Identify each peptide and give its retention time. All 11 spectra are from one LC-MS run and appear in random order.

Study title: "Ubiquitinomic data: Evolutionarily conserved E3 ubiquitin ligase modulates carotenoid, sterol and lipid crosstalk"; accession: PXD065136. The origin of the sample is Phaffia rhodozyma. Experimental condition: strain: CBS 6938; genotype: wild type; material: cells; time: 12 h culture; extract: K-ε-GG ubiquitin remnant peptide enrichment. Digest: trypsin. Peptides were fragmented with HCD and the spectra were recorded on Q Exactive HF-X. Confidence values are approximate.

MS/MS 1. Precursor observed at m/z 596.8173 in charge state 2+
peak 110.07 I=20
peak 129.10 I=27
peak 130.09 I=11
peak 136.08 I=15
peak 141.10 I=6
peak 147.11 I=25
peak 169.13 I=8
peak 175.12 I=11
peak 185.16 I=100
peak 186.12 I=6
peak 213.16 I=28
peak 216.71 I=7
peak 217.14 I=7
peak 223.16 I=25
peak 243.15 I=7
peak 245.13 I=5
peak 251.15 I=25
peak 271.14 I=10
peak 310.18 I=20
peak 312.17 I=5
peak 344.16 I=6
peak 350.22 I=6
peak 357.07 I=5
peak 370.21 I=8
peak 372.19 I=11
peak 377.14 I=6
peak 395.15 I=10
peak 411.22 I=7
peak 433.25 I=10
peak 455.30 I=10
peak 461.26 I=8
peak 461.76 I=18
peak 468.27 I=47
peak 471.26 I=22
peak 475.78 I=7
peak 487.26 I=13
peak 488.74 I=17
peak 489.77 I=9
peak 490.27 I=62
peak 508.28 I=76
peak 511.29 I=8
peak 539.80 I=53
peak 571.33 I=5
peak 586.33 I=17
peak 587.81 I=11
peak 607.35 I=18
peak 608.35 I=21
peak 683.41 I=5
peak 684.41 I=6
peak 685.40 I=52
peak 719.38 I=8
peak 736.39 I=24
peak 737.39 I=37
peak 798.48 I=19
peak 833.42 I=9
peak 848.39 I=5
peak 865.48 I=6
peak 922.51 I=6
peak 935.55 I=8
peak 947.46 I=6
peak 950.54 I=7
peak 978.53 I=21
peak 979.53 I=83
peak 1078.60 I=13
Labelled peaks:
175.12 → y1 +R
487.26 → y5
586.33 → y6 +V
685.40 → y7 +V
798.48 → y8 +I
935.55 → y9 +H
468.27 → y9++
395.15 → b3 +C(+57.02)PH
312.17 → y3-NH3
377.14 → b3-H2O
587.81 → parent-H2O++
110.07 → Imm-H
Peptide call: C(+57.02)PHIVVGTPGR
Reliability: 99%
RT: 33.6 min

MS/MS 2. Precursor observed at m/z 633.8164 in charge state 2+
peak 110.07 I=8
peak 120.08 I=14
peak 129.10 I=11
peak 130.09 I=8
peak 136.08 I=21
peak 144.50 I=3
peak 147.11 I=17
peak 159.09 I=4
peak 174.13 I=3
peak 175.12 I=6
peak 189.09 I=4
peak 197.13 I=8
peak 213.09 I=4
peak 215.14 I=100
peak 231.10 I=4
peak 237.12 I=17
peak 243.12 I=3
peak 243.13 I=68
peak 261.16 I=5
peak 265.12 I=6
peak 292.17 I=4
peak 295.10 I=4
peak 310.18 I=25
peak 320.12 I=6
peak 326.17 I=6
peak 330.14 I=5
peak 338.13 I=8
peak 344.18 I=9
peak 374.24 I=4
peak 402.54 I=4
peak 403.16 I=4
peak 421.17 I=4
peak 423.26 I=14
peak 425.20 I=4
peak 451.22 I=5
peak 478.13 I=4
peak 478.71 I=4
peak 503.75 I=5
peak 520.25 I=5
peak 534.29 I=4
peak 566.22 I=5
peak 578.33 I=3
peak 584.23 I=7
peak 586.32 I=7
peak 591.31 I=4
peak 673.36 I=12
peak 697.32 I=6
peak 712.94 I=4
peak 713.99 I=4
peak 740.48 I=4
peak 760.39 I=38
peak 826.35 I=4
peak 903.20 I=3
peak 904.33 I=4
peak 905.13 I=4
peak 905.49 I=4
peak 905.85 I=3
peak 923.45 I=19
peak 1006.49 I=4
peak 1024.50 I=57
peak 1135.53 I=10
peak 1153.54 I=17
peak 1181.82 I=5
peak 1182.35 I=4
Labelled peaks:
147.11 → y1 +K
310.18 → y2 +Y
423.26 → y3 +I
586.32 → y4 +Y
673.36 → y5 +S
760.39 → y6 +S
923.45 → y7 +Y
1024.50 → y8 +T
1153.54 → y9 +E
243.13 → b2 +IE
344.18 → b3 +T
129.10 → y1-H2O
130.09 → y1-NH3
292.17 → y2-H2O
1006.49 → y8-H2O
503.75 → y8-H2O++
1135.53 → y9-H2O
326.17 → b3-H2O
826.35 → b7-H2O
215.14 → a2
213.09 → internal-ET-H2O
231.10 → internal-ET
237.12 → internal-TY-CO
265.12 → internal-TY
320.12 → internal-YSS-H2O
338.13 → internal-YSS
451.22 → internal-SSYI
136.08 → Imm-Y
Peptide call: IETYSSYIYK
Reliability: 99%
RT: 63.5 min

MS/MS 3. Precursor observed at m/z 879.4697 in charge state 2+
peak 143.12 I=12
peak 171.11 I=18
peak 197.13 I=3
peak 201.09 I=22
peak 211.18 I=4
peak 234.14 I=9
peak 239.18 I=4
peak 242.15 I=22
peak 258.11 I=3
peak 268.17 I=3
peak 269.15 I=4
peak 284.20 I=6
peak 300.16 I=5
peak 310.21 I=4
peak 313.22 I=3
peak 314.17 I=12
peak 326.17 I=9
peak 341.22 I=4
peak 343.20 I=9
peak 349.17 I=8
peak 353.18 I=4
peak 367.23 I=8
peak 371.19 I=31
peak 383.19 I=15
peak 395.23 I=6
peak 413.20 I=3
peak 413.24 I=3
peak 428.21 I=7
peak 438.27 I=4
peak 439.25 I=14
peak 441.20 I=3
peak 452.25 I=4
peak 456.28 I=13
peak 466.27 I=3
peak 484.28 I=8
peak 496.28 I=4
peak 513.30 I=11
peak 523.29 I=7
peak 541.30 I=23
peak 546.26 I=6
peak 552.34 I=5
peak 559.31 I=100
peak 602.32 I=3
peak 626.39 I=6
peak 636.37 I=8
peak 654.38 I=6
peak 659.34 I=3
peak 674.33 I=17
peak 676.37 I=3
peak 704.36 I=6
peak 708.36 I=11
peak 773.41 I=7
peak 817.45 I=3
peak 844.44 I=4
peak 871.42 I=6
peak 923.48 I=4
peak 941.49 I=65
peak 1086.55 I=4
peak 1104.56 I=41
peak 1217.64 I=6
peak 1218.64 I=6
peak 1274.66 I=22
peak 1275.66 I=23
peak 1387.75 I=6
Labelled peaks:
234.14 → y2 +SK
349.17 → y3 +D
559.31 → y5 +PL
674.33 → y6 +D
773.41 → y7 +V
844.44 → y8 +A
941.49 → y9 +P
1104.56 → y10 +Y
1217.64 → y11 +I
1274.66 → y12 +G
1387.75 → y13 +L
171.11 → b2 +GI
242.15 → b3 +A
371.19 → b4 +E
484.28 → b5 +L
541.30 → b6 +G
654.38 → b7 +I
817.45 → b8 +Y
923.48 → y9-H2O
1086.55 → y10-H2O
353.18 → b4-H2O
466.27 → b5-H2O
523.29 → b6-H2O
636.37 → b7-H2O
143.12 → a2
343.20 → a4
456.28 → a5
513.30 → a6
626.39 → a7
201.09 → internal-AE
268.17 → internal-PAV
284.20 → internal-LGI
300.16 → internal-ELG
314.17 → internal-IAE
326.17 → internal-DPL
383.19 → internal-PAVD
413.20 → internal-PLDS
413.24 → internal-ELGI
441.20 → internal-DPLD
1218.64 → y11 isotope
1275.66 → y12 isotope
Peptide call: GIAELGIYPAVDPLDSK
Reliability: 99%
RT: 86.8 min

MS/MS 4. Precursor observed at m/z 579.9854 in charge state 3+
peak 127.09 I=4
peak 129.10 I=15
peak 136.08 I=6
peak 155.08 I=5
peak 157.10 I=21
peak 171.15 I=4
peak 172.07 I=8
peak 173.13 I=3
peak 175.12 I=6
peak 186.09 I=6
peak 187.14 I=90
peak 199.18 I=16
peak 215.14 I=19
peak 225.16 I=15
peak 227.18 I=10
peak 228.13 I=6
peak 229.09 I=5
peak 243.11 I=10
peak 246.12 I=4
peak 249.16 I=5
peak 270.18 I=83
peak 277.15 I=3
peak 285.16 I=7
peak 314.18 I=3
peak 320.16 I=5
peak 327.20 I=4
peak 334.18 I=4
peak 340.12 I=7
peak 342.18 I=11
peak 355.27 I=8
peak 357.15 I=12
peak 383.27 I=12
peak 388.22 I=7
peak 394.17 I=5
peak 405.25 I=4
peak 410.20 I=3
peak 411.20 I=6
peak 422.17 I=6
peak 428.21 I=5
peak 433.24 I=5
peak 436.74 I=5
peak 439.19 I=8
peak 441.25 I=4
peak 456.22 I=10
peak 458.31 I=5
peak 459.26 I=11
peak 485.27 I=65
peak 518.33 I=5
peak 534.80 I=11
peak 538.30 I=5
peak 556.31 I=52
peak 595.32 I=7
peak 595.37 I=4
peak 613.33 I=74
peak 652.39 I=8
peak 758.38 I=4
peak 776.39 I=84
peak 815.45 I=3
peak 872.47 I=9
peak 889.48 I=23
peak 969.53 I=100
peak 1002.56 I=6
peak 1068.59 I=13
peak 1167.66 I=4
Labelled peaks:
175.12 → y1 +R
458.31 → y4 +AVL
595.37 → y5 +H
652.39 → y6 +G
815.45 → y7 +Y
872.47 → y8 +G
436.74 → y8++
969.53 → y9 +P
485.27 → y9++
1068.59 → y10 +V
534.80 → y10++
1167.66 → y11 +V
215.14 → b2 +TL
187.14 → a2
229.09 → internal-NGG
243.11 → internal-GGQ
285.16 → internal-LNG
327.20 → internal-QVV
342.18 → internal-LNGG
357.15 → internal-NGGQ
136.08 → Imm-Y
Peptide call: TLNGGQVVPGYGHAVLR
Reliability: 99%
RT: 61.1 min

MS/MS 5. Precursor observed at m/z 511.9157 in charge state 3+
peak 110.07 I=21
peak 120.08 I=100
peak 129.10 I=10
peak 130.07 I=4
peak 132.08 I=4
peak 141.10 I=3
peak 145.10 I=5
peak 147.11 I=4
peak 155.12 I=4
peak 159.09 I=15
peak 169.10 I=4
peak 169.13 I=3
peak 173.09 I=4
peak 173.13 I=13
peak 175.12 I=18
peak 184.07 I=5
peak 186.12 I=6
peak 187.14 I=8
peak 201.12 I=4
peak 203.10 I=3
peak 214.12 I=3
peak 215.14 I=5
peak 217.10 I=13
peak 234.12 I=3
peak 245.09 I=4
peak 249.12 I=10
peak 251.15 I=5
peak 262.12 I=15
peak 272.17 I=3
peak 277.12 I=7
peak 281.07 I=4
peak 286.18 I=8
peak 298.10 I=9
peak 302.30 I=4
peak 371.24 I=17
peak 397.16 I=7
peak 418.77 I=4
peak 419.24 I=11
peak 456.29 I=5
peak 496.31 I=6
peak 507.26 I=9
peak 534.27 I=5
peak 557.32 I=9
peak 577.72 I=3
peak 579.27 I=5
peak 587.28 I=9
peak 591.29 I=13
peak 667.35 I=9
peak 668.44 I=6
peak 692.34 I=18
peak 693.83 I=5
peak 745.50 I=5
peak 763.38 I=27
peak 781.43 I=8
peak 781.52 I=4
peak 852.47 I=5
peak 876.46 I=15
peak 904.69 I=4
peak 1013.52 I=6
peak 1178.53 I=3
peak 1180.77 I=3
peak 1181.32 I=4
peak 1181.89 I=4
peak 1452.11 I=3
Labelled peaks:
175.12 → y1 +R
419.24 → y3 +ML
534.27 → y4 +D
591.29 → y5 +G
692.34 → y6 +T
763.38 → y7 +A
876.46 → y8 +L
1013.52 → y9 +H
507.26 → y9++
587.28 → y10++ +C(+57.02)
693.83 → y12++ +NV
262.12 → b2 +FN
245.09 → b2-NH3
234.12 → a2
145.10 → internal-AT-CO
173.09 → internal-AT
186.12 → internal-NV-CO
214.12 → internal-NV
251.15 → internal-HL
286.18 → internal-LAT
298.10 → internal-C(+57.02)H
397.16 → internal-VC(+57.02)H
110.07 → Imm-H
120.08 → Imm-F
Peptide call: FNVC(+57.02)HLATGDMLR
Reliability: 99%
RT: 76.2 min

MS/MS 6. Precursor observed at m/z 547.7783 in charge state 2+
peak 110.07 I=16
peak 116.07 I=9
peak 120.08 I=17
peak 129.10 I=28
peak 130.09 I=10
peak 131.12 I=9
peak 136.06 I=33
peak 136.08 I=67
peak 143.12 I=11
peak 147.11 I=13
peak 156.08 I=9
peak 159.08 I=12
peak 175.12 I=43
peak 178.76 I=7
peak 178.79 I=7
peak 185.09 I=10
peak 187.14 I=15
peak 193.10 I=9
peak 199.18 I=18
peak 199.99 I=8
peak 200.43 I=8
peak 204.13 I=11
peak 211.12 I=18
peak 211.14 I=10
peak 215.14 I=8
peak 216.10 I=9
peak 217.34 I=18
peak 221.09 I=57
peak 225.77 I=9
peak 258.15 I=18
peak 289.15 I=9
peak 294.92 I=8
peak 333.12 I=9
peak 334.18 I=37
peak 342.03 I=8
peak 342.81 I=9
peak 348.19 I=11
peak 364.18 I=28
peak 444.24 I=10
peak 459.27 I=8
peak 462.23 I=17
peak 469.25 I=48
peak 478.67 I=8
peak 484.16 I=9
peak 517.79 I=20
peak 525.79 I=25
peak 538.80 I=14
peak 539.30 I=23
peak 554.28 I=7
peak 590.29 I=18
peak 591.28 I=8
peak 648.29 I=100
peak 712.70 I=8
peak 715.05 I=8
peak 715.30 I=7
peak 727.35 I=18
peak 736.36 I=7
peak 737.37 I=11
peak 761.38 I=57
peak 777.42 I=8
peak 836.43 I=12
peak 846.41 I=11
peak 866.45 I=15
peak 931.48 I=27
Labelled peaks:
147.11 → y1 +K
204.13 → y2 +G
348.19 → y4 +GS
462.23 → y5 +N
591.28 → y6 +E
648.29 → y7 +G
761.38 → y8 +L
931.48 → y10 +GL
221.09 → b2 +YG
334.18 → b3 +L
129.10 → y1-H2O
130.09 → y1-NH3
193.10 → a2
136.08 → Imm-Y
Peptide call: YGLLGENGSGK
Reliability: 99%
RT: 43.0 min

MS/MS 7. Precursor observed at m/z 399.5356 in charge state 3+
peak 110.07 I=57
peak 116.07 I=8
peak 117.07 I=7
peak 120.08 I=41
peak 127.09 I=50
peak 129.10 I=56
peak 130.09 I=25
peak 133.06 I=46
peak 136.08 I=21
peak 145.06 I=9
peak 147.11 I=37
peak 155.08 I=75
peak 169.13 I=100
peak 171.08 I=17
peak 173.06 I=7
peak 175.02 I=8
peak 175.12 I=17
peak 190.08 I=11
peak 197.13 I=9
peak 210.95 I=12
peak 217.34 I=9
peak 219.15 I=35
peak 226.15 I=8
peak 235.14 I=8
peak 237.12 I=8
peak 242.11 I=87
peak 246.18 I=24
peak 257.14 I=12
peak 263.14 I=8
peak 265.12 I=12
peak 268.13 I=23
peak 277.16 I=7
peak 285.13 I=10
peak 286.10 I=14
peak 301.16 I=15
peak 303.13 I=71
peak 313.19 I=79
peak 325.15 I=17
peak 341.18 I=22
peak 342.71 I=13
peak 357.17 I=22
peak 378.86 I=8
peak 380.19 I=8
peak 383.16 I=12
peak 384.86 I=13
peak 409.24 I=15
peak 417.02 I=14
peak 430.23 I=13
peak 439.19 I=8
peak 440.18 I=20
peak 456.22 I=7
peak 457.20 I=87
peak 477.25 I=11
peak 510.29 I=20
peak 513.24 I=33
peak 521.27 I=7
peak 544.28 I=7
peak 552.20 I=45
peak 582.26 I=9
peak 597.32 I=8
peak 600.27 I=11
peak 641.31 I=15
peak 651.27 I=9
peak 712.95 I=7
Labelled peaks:
147.11 → y1 +K
246.18 → y2 +V
409.24 → y3 +Y
510.29 → y4 +T
597.32 → y5 +S
145.06 → b2 +GS
301.16 → b3 +R
513.24 → b5 +PD
600.27 → b6 +S
129.10 → y1-H2O
130.09 → y1-NH3
582.26 → b6-H2O
117.07 → a2
136.08 → Imm-Y
Peptide call: GSRPDSSTYVK
Reliability: 99%
RT: 14.4 min

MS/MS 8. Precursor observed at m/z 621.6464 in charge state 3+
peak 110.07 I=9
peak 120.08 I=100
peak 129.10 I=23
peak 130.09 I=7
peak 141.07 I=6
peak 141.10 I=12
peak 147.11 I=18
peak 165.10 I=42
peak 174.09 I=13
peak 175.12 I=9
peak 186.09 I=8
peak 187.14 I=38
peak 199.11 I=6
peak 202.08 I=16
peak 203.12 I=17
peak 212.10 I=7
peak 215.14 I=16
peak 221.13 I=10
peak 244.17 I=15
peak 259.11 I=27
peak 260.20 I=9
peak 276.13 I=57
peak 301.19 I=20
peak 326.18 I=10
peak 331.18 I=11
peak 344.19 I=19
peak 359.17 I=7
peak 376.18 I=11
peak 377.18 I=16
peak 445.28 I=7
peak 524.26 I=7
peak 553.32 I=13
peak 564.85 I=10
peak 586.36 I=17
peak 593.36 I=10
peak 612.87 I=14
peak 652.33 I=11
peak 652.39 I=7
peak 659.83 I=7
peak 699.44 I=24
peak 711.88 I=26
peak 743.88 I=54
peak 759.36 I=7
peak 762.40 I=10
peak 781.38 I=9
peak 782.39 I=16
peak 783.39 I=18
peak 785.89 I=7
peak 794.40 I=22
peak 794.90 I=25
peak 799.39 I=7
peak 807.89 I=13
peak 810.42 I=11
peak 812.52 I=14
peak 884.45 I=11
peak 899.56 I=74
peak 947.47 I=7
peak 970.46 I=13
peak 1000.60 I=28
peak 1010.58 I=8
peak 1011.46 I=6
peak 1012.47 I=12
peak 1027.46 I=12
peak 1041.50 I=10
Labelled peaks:
147.11 → y1 +K
260.20 → y2 +L
445.28 → y4 +GQ
810.42 → y7 +AFM(+15.99)
947.47 → y8 +H
659.83 → y10++ +EK(+114.04)
743.88 → y12++ +PA
794.40 → y13++ +T
276.13 → b2 +FQ
377.18 → b3 +T
129.10 → y1-H2O
130.09 → y1-NH3
711.88 → y12-CH4SO++
762.40 → y13-CH4SO++
785.89 → y13-NH3++
259.11 → b2-NH3
359.17 → b3-H2O
110.07 → Imm-H
120.08 → Imm-F
794.90 → y13++ isotope
Peptide call: FQTPAEK(+114.04)HAFM(+15.99)GQLK
Reliability: 99%
Likely co-fragmented peptide: NSAGNFYINDK, charge 2, m/z 621.79; its peaks: b2 202.08, y3 376.18, y5 652.33, y8 970.46, y9 1041.50
RT: 44.5 min

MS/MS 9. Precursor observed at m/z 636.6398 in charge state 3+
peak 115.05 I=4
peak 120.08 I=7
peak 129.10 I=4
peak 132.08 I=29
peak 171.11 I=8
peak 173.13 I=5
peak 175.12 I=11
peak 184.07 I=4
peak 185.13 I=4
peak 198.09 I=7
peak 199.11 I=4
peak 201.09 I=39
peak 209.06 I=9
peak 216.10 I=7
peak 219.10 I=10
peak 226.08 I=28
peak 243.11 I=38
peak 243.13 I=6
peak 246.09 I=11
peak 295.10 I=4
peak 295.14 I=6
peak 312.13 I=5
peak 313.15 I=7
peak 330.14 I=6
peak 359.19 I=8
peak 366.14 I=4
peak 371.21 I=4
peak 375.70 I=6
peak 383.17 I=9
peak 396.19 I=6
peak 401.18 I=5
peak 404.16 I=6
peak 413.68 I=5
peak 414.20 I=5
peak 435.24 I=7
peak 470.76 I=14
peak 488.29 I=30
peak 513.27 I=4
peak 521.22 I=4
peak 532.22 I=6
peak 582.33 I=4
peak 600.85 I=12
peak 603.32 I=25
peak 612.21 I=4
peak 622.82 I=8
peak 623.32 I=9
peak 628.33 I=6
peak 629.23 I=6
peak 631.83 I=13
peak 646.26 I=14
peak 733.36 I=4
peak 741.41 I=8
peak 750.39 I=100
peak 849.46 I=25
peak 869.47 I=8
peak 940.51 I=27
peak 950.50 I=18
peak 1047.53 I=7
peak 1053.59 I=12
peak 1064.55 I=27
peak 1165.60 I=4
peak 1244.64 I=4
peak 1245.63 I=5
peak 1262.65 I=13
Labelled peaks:
175.12 → y1 +R
488.29 → y3 +AK(+114.04)
603.32 → y4 +D
750.39 → y5 +F
375.70 → y5++
849.46 → y6 +V
950.50 → y7 +T
1064.55 → y8 +N
1165.60 → y9 +T
1262.65 → y10 +P
631.83 → y10++
243.11 → b2 +NQ
330.14 → b3 +S
401.18 → b4 +A
532.22 → b5 +M
646.26 → b6 +N
733.36 → y5-NH3
1047.53 → y8-NH3
1244.64 → y10-H2O
1245.63 → y10-NH3
622.82 → y10-H2O++
623.32 → y10-NH3++
226.08 → b2-NH3
312.13 → b3-H2O
383.17 → b4-H2O
629.23 → b6-NH3
171.11 → internal-PT-CO
198.09 → internal-QS-H2O
199.11 → internal-PT
216.10 → internal-QS
246.09 → internal-MN
295.14 → internal-NPT-H2O
313.15 → internal-NPT
404.16 → internal-SAMN
414.20 → internal-PTNT
513.27 → internal-PTNTV
120.08 → Imm-F
Peptide call: NQSAMNPTNTVFDAK(+114.04)R
Reliability: 99%
Likely co-fragmented peptide: KETPATIQAIEA, charge 2, m/z 636.35; its peaks: y2 219.10, b3 359.19, b6 628.33, b7 741.41, b8 869.47, b9 940.51, b10 1053.59
RT: 52.2 min

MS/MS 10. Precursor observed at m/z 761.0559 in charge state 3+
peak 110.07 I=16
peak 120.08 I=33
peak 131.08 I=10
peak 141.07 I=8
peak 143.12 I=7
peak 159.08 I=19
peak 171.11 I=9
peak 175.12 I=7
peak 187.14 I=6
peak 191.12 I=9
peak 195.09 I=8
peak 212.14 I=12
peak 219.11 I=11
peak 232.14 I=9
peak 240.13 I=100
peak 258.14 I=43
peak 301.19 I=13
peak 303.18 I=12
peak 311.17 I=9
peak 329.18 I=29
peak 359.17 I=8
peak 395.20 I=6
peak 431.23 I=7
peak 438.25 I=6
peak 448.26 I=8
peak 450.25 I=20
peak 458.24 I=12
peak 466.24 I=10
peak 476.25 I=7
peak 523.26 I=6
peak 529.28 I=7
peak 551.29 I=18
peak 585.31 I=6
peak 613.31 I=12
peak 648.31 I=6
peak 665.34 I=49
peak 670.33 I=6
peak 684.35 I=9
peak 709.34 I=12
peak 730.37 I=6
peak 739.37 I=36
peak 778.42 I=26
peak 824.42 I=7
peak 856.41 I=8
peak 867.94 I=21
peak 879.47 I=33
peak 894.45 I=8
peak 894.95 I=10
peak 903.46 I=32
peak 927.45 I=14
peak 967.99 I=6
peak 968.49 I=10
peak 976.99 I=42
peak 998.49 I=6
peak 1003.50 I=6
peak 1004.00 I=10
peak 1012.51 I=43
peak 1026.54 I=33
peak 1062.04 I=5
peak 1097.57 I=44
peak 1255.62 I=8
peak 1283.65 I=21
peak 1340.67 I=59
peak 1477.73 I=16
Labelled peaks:
175.12 → y1 +R
232.14 → y2 +G
303.18 → y3 +A
450.25 → y4 +F
551.29 → y5 +T
665.34 → y6 +N
778.42 → y7 +L
879.47 → y8 +T
1026.54 → y9 +F
1097.57 → y10 +A
1283.65 → y11 +W
1340.67 → y12 +G
1477.73 → y13 +H
739.37 → y13++
824.42 → y15++ +GL
867.94 → y16++ +S
903.46 → y17++ +A
976.99 → y18++ +F
1012.51 → y19++ +A
1062.04 → y20++ +V
159.08 → b2 +GT
258.14 → b3 +V
329.18 → b4 +A
476.25 → b5 +F
1255.62 → b13
648.31 → y6-NH3
431.23 → y8-H2O++
730.37 → y13-H2O++
894.45 → y17-H2O++
894.95 → y17-NH3++
967.99 → y18-H2O++
968.49 → y18-NH3++
1003.50 → y19-H2O++
1004.00 → y19-NH3++
141.07 → b2-H2O
240.13 → b3-H2O
311.17 → b4-H2O
458.24 → b5-H2O
529.28 → b6-H2O
131.08 → a2
301.19 → a4
448.26 → a5
143.12 → internal-VA-CO
171.11 → internal-VA
191.12 → internal-AF-CO
195.09 → internal-HG
219.11 → internal-AF
395.20 → internal-SGLH
110.07 → Imm-H
120.08 → Imm-F
Peptide call: GTVAFASGLHGWAFTLNTFAGR
Reliability: 99%
RT: 88.4 min

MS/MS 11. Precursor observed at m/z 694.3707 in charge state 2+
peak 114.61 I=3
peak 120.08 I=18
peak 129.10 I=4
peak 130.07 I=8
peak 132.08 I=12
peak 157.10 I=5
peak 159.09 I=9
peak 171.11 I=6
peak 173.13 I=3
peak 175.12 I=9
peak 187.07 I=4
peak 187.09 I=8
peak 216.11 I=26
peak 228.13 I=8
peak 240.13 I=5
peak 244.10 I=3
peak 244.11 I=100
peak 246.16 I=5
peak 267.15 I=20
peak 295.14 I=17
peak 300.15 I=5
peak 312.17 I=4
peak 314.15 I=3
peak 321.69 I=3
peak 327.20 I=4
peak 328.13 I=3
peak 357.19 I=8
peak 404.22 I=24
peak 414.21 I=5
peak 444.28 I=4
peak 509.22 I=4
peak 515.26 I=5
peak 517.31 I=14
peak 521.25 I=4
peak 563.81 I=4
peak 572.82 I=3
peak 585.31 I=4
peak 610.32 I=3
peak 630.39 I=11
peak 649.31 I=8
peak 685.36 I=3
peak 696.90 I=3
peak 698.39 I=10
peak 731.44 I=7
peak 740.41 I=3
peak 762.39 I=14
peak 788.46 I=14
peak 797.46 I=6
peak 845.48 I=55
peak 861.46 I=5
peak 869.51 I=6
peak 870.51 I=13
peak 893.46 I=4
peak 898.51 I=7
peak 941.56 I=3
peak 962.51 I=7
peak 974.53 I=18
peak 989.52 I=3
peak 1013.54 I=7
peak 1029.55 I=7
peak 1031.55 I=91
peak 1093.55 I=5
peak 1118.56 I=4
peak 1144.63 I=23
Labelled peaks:
175.12 → y1 +R
246.16 → y2 +A
404.22 → y4 +GT
517.31 → y5 +I
630.39 → y6 +L
731.44 → y7 +T
788.46 → y8 +G
845.48 → y9 +G
974.53 → y10 +E
1031.55 → y11 +G
1144.63 → y12 +L
572.82 → y12++
244.11 → b2 +GW
357.19 → b3 +L
414.21 → b4 +G
1013.54 → y11-H2O
563.81 → y12-H2O++
216.11 → a2
685.36 → parent-H2O++
171.11 → internal-LG
187.07 → internal-GE
300.15 → internal-LGE
159.09 → Imm-W
Peptide call: GWLGEGGTLIGTAR
Reliability: 99%
RT: 83.6 min